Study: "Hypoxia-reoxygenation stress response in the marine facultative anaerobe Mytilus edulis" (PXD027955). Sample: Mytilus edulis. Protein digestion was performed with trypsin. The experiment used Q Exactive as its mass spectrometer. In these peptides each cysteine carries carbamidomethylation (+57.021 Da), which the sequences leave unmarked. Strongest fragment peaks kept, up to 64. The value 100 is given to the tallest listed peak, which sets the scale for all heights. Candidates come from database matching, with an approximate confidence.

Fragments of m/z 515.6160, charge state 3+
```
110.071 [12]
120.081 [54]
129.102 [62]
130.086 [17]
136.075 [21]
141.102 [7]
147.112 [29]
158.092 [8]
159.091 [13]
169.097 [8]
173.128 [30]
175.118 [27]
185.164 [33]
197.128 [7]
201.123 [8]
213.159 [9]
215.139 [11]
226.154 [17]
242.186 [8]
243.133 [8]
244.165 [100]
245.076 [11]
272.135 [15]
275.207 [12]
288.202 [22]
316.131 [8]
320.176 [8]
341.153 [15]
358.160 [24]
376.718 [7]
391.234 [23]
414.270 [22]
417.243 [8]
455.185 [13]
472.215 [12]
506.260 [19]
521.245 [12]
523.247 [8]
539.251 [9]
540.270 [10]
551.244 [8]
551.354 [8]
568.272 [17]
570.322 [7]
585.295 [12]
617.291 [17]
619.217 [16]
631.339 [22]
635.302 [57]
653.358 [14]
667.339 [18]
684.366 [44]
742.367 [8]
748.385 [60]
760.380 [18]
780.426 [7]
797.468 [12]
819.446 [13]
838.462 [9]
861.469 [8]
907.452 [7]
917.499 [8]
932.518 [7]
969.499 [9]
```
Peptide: VLKDNNLIEDFPK
How sure: confident
Formula: C70H113N17O22
Matched intensity: 57%
Cleavages seen: 9 of 12
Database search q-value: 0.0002
Residues whose order the peaks leave open: V1-L2, K3-N5
Fragment ions: 147.112 (y1 +K) | 244.165 (y2 +P) | 391.234 (y3 +F) | 506.260 (y4 +D) | 635.302 (y5 +E) | 748.385 (y6 +I) | 861.469 (y7 +L) | 213.159 (b2 +VL) | 570.322 (b5 +KDN) | 684.366 (b6 +N) | 129.102 (y1-H2O) | 130.086 (y1-NH3) | 226.154 (y2-H2O) | 617.291 (y5-H2O) | 667.339 (b6-NH3) | 780.426 (b7-NH3) | 185.164 (a2) | 215.139 (int(IE-CO)) | 242.186 (int(LK)) | 243.133 (int(IE)) | 245.076 (int(ED)) | 358.160 (int(IED)) | 472.215 (int(KDNN)) | 120.081 (imm. F)